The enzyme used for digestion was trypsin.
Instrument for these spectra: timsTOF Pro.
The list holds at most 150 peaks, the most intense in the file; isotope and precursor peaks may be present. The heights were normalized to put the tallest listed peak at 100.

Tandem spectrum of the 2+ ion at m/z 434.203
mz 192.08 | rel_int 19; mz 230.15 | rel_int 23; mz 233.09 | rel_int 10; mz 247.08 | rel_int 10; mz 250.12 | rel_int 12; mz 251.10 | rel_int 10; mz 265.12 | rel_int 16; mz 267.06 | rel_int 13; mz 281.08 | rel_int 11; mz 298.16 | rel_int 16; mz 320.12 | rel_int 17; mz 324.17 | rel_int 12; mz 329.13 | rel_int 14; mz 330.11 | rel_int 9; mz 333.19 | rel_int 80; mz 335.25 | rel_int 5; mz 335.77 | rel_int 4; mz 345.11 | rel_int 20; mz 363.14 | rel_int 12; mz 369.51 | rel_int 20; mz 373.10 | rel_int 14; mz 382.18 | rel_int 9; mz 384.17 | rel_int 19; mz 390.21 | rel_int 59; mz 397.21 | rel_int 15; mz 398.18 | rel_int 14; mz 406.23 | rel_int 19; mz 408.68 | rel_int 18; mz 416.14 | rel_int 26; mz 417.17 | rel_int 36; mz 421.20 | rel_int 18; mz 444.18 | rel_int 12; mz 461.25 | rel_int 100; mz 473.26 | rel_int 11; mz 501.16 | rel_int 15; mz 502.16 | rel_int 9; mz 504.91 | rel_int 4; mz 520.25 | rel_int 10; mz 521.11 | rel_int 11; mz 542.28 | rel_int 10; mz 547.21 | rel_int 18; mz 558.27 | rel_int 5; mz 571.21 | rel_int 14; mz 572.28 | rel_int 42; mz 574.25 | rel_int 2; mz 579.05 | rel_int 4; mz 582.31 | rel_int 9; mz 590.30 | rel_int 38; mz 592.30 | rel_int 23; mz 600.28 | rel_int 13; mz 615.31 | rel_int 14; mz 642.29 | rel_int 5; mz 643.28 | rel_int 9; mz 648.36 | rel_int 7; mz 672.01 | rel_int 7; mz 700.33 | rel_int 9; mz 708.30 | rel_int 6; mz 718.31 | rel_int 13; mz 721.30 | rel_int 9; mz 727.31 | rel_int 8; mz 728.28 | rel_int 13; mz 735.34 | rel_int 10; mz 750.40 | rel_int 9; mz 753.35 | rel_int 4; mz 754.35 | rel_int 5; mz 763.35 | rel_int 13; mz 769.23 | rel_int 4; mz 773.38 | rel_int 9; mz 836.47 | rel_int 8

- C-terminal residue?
  Residue: lysine (K).

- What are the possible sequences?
  NYEAGWK (confidence 0.99)

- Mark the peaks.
  333.19 y2, 390.21 y3, 461.25 y4, 590.30 y5, 753.35 y6, 721.30 b6, 572.28 y5-18, 735.34 y6-18, 250.12 a2